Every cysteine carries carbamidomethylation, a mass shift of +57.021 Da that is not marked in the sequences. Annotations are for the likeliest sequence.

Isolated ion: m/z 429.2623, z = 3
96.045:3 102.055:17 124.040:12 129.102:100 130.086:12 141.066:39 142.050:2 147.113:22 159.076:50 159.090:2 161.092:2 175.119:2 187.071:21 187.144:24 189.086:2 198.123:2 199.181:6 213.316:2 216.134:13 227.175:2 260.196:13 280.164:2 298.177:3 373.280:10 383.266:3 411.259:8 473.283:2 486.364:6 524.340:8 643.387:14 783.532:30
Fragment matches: {"147.113": "y1 +K", "260.196": "y2 +L", "373.280": "y3 +I", "187.144": "y3^2+", "486.364": "y4 +I", "783.532": "y7 +PSL", "187.071": "b2 +GE", "129.102": "y1-H2O", "130.086": "y1-NH3", "383.266": "y7-H2O^2+", "159.076": "a2", "643.387": "precursor^2+", "161.092": "int. TS-CO", "189.086": "int. TS", "198.123": "int. SK-H2O", "199.181": "int. LI-CO", "216.134": "int. SK", "227.175": "int. LI", "280.164": "int. PSL-H2O", "298.177": "int. PSL", "411.259": "int. PSLI", "524.340": "int. PSLII", "102.055": "immonium E"}
ID: GETSKPSLIILK
How sure: confident
Mods: none; Error: -0.2 ppm; Share of listed intensity explained: 85%; Bond coverage: 6 of 11; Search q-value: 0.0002; Observed mass: 1284.765 Da; Residues the ladder does not order: G1-E2, T3-K5, P6-L8

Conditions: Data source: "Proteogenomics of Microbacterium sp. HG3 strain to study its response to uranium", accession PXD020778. Source organism: Microbacterium sp. The sample: strain: HG3. Protein digestion was performed with trypsin. Acquisition instrument: Q Exactive HF.